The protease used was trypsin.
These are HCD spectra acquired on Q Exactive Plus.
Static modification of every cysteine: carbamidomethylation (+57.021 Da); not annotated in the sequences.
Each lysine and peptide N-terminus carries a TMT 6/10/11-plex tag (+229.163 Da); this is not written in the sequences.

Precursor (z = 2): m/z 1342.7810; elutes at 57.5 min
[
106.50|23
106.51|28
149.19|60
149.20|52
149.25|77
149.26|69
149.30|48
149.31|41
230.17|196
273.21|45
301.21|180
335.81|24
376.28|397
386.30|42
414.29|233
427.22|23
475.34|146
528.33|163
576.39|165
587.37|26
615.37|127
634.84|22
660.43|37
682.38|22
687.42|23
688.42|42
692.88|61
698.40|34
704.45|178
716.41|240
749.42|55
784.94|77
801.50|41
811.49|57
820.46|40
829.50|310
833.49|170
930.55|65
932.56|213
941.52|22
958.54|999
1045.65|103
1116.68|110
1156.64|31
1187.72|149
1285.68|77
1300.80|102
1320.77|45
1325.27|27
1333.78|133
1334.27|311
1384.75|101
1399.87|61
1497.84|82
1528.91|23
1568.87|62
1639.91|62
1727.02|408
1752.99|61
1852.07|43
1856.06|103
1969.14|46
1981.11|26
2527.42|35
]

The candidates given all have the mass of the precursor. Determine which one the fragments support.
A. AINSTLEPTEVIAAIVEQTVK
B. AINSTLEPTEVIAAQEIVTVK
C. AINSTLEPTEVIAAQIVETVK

Answer: A, AINSTLEPTEVIAAIVEQTVK. Per candidate, the matched b and y ions number 31 for A, 25 for B and 25 for C.

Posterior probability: 99%
Annotation:
376.28 y1
475.34 y2
576.39 y3
704.45 y4
833.49 y5
932.56 y6
1045.65 y7
1116.68 y8
1187.72 y9
1300.80 y10
1399.87 y11
1528.91 y12
1727.02 y14
1856.06 y15
1969.14 y16
301.21 b1
414.29 b2
528.33 b3
615.37 b4
716.41 b5
829.50 b6
958.54 b7
1156.64 b9
1285.68 b10
1384.75 b11
1497.84 b12
1568.87 b13
1639.91 b14
1752.99 b15
1852.07 b16
1981.11 b17
687.42 y4-NH3
698.40 b5-H2O
811.49 b6-H2O
941.52 b7-NH3
273.21 a1
386.30 a2
587.37 a4
688.42 a5
801.50 a6
930.55 a7
1333.78 precursor-H2O²⁺
1334.27 precursor-NH3²⁺
427.22 internal PTEV
230.17 whole tag